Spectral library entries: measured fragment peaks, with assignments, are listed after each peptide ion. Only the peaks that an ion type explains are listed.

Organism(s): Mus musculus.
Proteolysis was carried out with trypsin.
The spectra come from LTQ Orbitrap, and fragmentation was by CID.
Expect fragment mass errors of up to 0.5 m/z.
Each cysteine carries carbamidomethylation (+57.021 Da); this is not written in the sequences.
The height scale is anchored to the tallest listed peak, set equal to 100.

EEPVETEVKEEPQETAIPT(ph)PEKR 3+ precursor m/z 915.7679
```text
• [1938.84] 12 <b17>
• [1281.59] 14 <b11-H2O>
• [1244.40] 30 <y21^2>
• [1235.11] 9 <y21-H2O^2>
• [1221.89] 4 <b21^2>
• [1146.32] 12 <y19^2>
• [1097.13] 4 <y19-H3PO4^2>
• [1081.70] 14 <y18^2>
• [1030.96] 7 <y17^2>
• [969.92] 7 <b17^2>
• [966.57] 12 <y16^2>
• [903.38] 4 <y7-NH3>
• [895.27] 18 <b8-H2O>
• [883.37] 100 <parent-H3PO4^3>
• [868.09] 8 <y15-H3PO4^2>
• [852.92] 3 <y14^2>
• [829.89] 84 <y21^3>
• [823.83] 14 <y21-H2O^3>
• [807.30] 58 <y6>
• [779.45] 5 <y13-H2O^2>
• [723.80] 7 <y12^2>
• [709.27] 18 <y6-H3PO4>
• [674.93] 6 <y12-H3PO4^2>
• [529.30] 9 <y4>
• [460.64] 3 <y7^2>
• [355.20] 7 <y6-H3PO4^2>
```
Conf.: 99%

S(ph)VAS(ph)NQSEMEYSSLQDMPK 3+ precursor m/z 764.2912
```text
• [1223.14] 7 <b10>
• [1024.35] 100 <b17^2>
• [1015.38] 22 <b17-H2O^2>
• [977.30] 28 <y16^2>
• [975.28] 10 <b17-H3PO4^2>
• [958.62] 18 <b16^2>
• [909.80] 20 <b16-H3PO4^2>
• [905.26] 13 <y8>
• [893.85] 7 <y15^2>
• [852.31] 16 <b15-H3PO4^2>
• [818.07] 11 <y7>
• [731.22] 23 <y6>
• [664.89] 21 <y11^2>
• [618.17] 6 <y5>
• [547.37] 14 <b9^2>
• [534.78] 7 <y9^2>
• [520.96] 6 <b5-H3PO4>
• [498.80] 8 <b9-H3PO4^2>
• [490.19] 8 <y4>
• [244.01] 17 <y2>
```
Conf.: 85%
Runners-up: S(ph)VASNQS(ph)EMEYSSLQDMPK (prob. 5%); SVAS(ph)NQS(ph)EMEYSSLQDMPK (prob. 5%)